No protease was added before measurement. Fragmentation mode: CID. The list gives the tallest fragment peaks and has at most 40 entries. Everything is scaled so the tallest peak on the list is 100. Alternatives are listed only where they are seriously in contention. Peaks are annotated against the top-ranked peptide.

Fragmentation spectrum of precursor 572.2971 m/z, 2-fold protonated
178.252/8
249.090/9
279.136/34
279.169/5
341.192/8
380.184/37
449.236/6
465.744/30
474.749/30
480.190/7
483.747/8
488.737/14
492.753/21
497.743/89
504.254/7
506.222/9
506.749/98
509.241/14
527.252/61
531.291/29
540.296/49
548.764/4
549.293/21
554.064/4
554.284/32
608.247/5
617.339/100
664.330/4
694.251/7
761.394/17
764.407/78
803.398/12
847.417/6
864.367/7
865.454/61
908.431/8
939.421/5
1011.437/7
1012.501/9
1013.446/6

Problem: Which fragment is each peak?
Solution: 279.136 -> y2 +M[Oxidation]L, 380.184 -> y3 +T, 527.252 -> y4 +F, 803.398 -> y6 +YI, 341.192 -> b3 +SPR, 504.254 -> b4 +Y, 617.339 -> b5 +I, 764.407 -> b6 +F, 865.454 -> b7 +T, 506.749 -> b8(2+) +M[Oxidation], 509.241 -> y4-H2O, 497.743 -> b8-H2O(2+), 540.296 -> prec-CH4SO(2+), 249.090 -> TM[Oxidation] internal

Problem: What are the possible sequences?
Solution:
1. SPRYIFTM[Oxidation]L	0.99
Further peaks fit a co-eluting peptide: AYM[Oxidation]PHTFFI (2+), giving 279.169 -> y2, 761.394 -> y6, 864.367 -> b7, 908.431 -> y7, 1011.437 -> b8